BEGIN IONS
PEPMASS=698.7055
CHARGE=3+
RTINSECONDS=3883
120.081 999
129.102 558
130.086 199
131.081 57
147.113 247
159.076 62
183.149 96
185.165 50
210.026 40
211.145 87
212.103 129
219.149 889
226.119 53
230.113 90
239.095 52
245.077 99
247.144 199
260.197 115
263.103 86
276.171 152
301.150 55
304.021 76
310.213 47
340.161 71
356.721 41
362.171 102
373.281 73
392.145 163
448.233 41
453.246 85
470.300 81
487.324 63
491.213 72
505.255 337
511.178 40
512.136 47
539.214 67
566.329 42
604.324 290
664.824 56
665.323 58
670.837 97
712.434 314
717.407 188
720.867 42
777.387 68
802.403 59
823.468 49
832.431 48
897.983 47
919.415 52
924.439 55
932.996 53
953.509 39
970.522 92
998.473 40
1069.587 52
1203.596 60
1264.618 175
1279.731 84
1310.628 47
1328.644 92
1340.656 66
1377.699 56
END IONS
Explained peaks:
ion	m/z
y3 +LC[Carbamidomethyl]R	448.23
y4 +G	505.26
y5 +V	604.32
y6 +L	717.41
y10	1203.60
y11 +H	1340.66
y11++	670.84
y16++	933.00
b2 +AS	159.08
b3 +A	230.11
b4 +A	301.15
b12	1264.62
b13 +I	1377.70
y14-NH3++	832.43
b3-H2O	212.10
a2	131.08
internal HEDE	511.18
Likeliest peptide: ASAALQLVHEDEILVGLC[Carbamidomethyl]R [near certain]
Modified residues: carbamidomethylation on C18
Formula: C90H152N26O29S
Mass error: +0.4 ppm
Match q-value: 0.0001
Protein: NACHT, LRR and PYD domains-containing protein 11 (NLRP11, P59045)
Protein's organism: Homo sapiens
Precursor neutral mass: 2093.095 Da

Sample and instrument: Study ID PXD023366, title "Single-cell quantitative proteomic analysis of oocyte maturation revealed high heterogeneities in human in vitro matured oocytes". organism=Homo sapiens. Recorded for this sample: material: oocyte (single cell); time: metaphase II; treatment: in vitro maturation. The proteins were cleaved with trypsin. Acquisition details: instrument Q Exactive HF, fragmentation HCD.